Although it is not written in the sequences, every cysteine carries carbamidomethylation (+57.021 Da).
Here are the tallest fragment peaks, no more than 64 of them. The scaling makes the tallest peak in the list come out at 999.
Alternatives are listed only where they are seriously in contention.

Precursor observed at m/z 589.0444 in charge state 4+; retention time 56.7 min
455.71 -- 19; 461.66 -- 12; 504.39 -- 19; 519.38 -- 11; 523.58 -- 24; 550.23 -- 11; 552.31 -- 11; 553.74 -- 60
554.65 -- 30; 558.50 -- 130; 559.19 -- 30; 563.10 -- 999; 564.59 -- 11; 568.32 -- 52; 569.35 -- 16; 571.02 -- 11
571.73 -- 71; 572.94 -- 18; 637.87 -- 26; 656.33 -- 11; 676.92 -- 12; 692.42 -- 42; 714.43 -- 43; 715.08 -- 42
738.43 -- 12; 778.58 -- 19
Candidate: unassigned

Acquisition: Digest: trypsin. The technique used to fragment the peptides was CID. Low-resolution MS/MS; allow 0.5 m/z on fragment masses.